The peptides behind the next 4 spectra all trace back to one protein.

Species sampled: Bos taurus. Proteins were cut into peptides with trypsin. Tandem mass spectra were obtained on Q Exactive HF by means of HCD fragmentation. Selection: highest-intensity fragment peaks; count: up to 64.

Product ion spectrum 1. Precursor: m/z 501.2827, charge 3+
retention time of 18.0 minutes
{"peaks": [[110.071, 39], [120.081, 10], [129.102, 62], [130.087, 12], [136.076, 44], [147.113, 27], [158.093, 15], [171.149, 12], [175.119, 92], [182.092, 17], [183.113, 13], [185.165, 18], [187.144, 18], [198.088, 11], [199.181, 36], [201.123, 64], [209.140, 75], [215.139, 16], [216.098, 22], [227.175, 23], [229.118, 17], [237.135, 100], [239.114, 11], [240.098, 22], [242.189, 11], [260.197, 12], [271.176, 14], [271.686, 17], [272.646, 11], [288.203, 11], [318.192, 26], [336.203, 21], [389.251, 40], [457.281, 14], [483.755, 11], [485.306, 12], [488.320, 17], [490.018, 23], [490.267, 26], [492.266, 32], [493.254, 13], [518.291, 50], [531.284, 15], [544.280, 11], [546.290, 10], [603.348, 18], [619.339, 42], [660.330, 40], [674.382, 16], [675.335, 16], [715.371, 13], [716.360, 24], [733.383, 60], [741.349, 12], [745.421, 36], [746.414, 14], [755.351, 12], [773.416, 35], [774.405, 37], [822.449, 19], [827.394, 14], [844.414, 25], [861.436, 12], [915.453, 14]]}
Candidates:
* LKNTLAQNTETLR (confidence 0.99)
Annotated peaks:
  175.119 y1
  288.203 y2
  389.251 y3
  518.291 y4
  619.339 y5
  733.383 y6
  861.436 y7
  242.189 b2
  457.281 b4
  158.093 y1-NH3
  271.176 y2-NH3
  715.371 y6-H2O
  716.360 y6-NH3
  844.414 y7-NH3
  915.453 y8-NH3

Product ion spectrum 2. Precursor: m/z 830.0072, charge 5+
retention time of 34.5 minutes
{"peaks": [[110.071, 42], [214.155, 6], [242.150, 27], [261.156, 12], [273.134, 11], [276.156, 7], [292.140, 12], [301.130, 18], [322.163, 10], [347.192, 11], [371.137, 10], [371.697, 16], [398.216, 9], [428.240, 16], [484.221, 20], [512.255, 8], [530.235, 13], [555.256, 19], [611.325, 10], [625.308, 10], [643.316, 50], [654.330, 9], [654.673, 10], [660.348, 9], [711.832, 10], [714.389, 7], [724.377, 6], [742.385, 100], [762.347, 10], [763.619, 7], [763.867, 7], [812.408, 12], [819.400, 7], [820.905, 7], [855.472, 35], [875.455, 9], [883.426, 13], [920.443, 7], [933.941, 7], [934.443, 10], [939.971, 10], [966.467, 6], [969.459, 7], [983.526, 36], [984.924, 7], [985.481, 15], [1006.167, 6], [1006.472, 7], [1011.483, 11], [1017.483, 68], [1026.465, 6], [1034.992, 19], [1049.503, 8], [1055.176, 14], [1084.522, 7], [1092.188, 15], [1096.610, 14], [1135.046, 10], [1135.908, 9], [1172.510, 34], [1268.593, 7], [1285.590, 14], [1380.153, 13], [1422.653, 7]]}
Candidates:
* HYQTLVIQLPGHPQHQTVTTTEITHLGTC(+57.02)QDVNHNK (confidence 0.90)
Annotated peaks:
  261.156 y2
  398.216 y3
  512.255 y4
  611.325 y5
  1172.510 y10
  1285.590 y11
  1422.653 y12
  711.832 y12 2+
  762.347 y13 2+
  883.426 y15 2+
  933.941 y16 2+
  1034.992 y18 2+
  1084.522 y19 2+
  1135.046 y20 2+
  1380.153 y24 2+
  920.443 y24 3+
  1017.483 y27 3+
  1055.176 y28 3+
  301.130 b2
  530.235 b4
  643.316 b5
  322.163 b5 2+
  742.385 b6
  371.697 b6 2+
  855.472 b7
  428.240 b7 2+
  983.526 b8
  1096.610 b9
  875.455 b15 2+
  660.348 b17 3+
  1026.465 y18-NH3 2+
  625.308 b5-H2O
  724.377 b6-H2O
  273.134 a2
  714.389 a6
  214.155 int IQ-CO
  242.150 int IQ
  292.140 int PGH
  110.071 Imm-H
  934.443 y16 2+ isotope

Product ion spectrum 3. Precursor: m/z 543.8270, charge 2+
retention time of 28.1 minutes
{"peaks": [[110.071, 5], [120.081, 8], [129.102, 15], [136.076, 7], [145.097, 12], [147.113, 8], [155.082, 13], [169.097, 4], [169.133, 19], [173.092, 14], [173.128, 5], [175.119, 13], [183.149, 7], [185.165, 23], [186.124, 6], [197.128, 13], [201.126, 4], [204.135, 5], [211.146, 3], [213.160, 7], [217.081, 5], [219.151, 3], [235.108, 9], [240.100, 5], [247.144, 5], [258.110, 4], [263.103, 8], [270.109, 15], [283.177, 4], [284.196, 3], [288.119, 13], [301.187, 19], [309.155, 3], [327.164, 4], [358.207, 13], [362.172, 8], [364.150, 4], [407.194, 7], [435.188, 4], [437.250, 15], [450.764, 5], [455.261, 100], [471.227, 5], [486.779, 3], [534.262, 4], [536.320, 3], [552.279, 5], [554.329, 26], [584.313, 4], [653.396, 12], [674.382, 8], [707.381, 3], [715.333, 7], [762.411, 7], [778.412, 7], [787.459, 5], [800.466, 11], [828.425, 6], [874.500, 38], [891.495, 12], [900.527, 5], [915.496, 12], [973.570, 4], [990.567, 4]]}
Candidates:
* LVSLEELKR (confidence 0.98)
Annotated peaks:
  175.119 y1
  674.382 y5
  787.459 y6
  874.500 y7
  973.570 y8
  213.160 b2
  185.165 a2
Apparently also in the isolation window: ATDFVVPGPGK (2+, m/z 544.29): y1 147.113, b2 173.092, y2 204.135, b3 288.119, y3 301.187, y4 358.207, b4 435.188, y5 455.261, y6 554.329, y7 653.396, y8 800.466, y9 915.496

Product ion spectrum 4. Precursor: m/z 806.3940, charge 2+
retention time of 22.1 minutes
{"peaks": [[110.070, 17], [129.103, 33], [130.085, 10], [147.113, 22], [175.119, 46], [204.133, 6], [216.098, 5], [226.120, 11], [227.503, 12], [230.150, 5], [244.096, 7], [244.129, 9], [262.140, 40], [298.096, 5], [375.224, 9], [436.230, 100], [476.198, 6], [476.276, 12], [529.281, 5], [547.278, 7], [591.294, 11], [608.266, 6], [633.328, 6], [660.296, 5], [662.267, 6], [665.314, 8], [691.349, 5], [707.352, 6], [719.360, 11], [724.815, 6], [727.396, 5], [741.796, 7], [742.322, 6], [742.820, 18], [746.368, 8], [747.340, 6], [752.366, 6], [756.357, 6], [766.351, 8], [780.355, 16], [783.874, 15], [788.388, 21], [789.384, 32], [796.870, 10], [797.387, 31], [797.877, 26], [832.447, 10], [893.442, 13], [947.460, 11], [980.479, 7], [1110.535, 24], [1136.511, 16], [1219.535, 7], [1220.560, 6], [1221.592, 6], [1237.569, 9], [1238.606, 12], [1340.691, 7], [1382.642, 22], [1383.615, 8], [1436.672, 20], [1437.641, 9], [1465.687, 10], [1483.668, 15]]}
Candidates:
* KTGSQYDIQDTIDK (confidence 0.99)
Annotated peaks:
  147.113 y1
  262.140 y2
  375.224 y3
  476.276 y4
  591.294 y5
  719.360 y6
  832.447 y7
  947.460 y8
  1110.535 y9
  1238.606 y10
  1382.642 y12
  1483.668 y13
  230.150 b2
  665.314 b6
  780.355 b7
  893.442 b8
  1136.511 b10
  1237.569 b11
  1465.687 b13
  129.103 y1-H2O
  130.085 y1-NH3
  244.129 y2-H2O
  1220.560 b11-NH3
  797.387 precursor-H2O 2+
  797.877 precursor-NH3 2+
  216.098 int SQ

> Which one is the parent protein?
Desmoplakin (DSP, E1BKT9).